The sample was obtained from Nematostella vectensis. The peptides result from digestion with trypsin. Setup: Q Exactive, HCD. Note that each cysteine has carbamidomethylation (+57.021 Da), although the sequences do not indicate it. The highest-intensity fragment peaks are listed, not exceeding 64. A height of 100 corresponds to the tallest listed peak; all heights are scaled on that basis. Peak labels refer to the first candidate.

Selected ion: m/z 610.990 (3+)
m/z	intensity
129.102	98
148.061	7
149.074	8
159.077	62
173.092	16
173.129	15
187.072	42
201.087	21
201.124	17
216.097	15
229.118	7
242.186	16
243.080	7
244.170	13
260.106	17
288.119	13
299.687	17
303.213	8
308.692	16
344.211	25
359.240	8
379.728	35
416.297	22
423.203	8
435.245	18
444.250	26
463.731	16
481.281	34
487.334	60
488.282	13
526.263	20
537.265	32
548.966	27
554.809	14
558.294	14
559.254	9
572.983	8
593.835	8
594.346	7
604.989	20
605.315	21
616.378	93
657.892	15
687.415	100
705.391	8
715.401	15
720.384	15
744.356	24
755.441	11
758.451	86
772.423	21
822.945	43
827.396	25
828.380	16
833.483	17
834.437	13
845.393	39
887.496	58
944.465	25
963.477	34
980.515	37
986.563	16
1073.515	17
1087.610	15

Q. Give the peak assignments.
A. {"y1-H2O": 129.102, "a2": 159.077, "int AT": 173.092, "int VT-CO": 173.129, "b2": 187.072, "int EA": 201.087, "int VT": 201.124, "int TN": 216.097, "int VE": 229.118, "y4^2+": 244.170, "b3": 288.119, "y5-H2O^2+": 299.687, "y2": 303.213, "y5^2+": 308.692, "y6^2+": 344.211, "y7^2+": 379.728, "y3": 416.297, "b8^2+": 423.203, "y8-H2O^2+": 435.245, "y8^2+": 444.250, "b9-H2O^2+": 463.731, "y4": 487.334, "b10^2+": 537.265, "y15^3+": 548.966, "y11^2+": 593.835, "parent-H2O^3+": 604.989, "parent-NH3^3+": 605.315, "y5": 616.378, "y12^2+": 657.892, "y6": 687.415, "y13^2+": 715.401, "b7": 744.356, "y7": 758.451, "y14^2+": 772.423, "y15^2+": 822.945, "b8-H2O": 827.396, "b8-NH3": 828.380, "b8": 845.393, "y8": 887.496, "b9": 944.465, "y9": 986.563, "b10": 1073.515, "y10": 1087.610}

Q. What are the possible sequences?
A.
#1 DATNDKVTVEAAEAIRK (firm, 99%)